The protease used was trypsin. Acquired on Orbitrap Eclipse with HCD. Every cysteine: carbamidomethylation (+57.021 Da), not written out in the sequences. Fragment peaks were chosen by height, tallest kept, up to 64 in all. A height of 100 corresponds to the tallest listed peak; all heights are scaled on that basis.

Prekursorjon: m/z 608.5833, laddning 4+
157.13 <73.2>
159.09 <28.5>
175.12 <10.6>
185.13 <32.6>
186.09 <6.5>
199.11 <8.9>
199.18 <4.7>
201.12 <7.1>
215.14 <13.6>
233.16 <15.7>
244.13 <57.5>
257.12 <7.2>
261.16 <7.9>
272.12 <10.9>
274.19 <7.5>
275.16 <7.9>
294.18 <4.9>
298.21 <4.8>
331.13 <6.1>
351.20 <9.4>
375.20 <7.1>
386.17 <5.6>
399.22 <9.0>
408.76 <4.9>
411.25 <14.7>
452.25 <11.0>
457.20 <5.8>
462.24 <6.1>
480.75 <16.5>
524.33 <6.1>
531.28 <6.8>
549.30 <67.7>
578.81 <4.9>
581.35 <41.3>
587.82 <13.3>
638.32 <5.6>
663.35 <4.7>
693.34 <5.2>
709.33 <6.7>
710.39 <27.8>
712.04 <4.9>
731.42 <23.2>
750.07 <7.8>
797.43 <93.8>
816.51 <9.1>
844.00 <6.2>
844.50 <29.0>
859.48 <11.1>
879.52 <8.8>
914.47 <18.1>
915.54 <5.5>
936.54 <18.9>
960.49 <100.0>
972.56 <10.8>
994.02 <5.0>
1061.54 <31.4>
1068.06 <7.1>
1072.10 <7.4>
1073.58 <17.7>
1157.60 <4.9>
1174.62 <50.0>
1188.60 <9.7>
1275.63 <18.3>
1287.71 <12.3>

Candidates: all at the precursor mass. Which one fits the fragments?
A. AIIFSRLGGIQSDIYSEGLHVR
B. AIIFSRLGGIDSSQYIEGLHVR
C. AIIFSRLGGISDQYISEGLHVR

It's A: AIIFSRLGGIQSDIYSEGLHVR.

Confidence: 99%
Peak labels: y8+ = 960.49 | y7+ = 797.43 | a2+ = 157.13 | y5+ = 581.35 | b2+ = 185.13 | y6+ = 710.39 | y11+ = 1275.63 | y9+ = 1073.58 | y8++ = 480.75 | internal IF-CO = 233.16 | y3+ = 411.25 | y1+ = 175.12 | y10+ = 1188.60 | y7++ = 399.22 | internal IF = 261.16 | y2+ = 274.19 | y4+ = 524.33 | internal QSD = 331.13 | y11++ = 638.32 | b9+ = 915.54 | y12-H2O++ = 693.34 | y18++ = 994.02 | y19+++ = 712.04 | b3+ = 298.21